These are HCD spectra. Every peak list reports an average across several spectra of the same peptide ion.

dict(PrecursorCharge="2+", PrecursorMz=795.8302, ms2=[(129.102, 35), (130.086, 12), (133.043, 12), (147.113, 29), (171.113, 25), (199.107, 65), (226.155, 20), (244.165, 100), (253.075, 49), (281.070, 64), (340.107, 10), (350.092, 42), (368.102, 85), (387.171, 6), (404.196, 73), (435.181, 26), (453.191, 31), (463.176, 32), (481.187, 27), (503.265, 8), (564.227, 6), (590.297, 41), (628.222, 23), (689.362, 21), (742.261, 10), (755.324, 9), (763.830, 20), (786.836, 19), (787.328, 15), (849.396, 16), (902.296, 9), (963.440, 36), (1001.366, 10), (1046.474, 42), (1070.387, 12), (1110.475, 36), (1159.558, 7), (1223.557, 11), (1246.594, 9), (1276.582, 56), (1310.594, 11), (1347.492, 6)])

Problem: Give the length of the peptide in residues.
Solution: Residues: 13.

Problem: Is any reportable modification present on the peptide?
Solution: Yes, report cyclised carbamidomethylation on C1, oxidation on M5, carbamidomethylation on C7 and carbamidomethylation on C11.

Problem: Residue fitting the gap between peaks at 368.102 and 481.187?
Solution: That is a gap of 113.085, so it matches leucine or isoleucine (L/I) (residue mass 113.084).

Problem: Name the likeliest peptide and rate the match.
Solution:
1. C[+39.9949]HSIM[+15.9949]NC[+57.0215]VSVC[+57.0215]PK, 99%

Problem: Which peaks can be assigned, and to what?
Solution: 129.102: y1-H2O, 130.086: y1-NH3, 133.043: immonium C(cam), 147.113: y1, 226.155: y2-H2O, 244.165: y2, 253.075: a2, 281.070: b2, 340.107: a3, 350.092: b3-H2O, 368.102: b3, 387.171: y3-NH3, 404.196: y3, 453.191: a4, 463.176: b4-H2O, 481.187: b4, 503.265: y4, 564.227: b5-CH4SO, 590.297: y5, 628.222: b5, 689.362: y6, 742.261: b6, 763.830: parent-CH4SO 2+, 849.396: y7, 902.296: b7, 963.440: y8, 1001.366: b8, 1046.474: y9-CH4SO, 1070.387: b9-H2O, 1110.475: y9, 1159.558: y10-CH4SO, 1223.557: y10, 1246.594: y11-CH4SO, 1310.594: y11, 1347.492: b11

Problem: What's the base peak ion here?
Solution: The peak at m/z 244.165 is the ion y2, which here means the last 2 residues (PK), charge 1+.

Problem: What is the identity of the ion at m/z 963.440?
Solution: The ion y8 accounts for m/z 963.440: the last 8 residues (NCVSVCPK), charge 1+.